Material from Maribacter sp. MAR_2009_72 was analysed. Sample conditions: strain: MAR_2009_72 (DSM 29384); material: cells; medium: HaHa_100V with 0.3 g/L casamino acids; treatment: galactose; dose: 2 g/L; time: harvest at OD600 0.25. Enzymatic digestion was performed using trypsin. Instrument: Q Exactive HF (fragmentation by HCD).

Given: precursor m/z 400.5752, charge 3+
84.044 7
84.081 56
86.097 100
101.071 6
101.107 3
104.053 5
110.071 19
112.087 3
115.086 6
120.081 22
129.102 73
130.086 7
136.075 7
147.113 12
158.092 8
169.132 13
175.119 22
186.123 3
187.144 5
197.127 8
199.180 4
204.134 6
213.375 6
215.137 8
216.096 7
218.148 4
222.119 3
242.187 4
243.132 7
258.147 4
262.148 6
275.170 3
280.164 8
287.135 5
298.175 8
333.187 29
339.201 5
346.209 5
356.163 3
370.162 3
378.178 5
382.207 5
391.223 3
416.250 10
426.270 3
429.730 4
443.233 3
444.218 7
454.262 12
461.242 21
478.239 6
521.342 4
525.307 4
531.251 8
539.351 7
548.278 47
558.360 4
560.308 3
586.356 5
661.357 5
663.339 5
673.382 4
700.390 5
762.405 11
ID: IKPVTISQASR
Probability: 0.99
Modifications: none
Matched intensity: 61%
Bonds covered: 8 of 10
Ion assignments:
immonium Q-NH3: 84.044
immonium K-NH3: 84.081
immonium L/I: 86.097
immonium Q: 101.071
immonium K: 101.107
immonium R-NH3: 112.087
y1-NH3+: 158.092
int PV-CO: 169.132
y1+: 175.119
int TI-CO: 187.144
int PV: 197.127
int TI: 215.137
int SQ: 216.096
y4-H2O++: 222.119
b2+: 242.187
y2+: 262.148
int PVT-H2O: 280.164
int SQA: 287.135
int PVT: 298.175
y3+: 333.187
int KPVT: 426.270
y4-H2O+: 443.233
y4-NH3+: 444.218
y4+: 461.242
b5-H2O+: 521.342
y5-NH3+: 531.251
b5+: 539.351
y5+: 548.278
y6+: 661.357
y7+: 762.405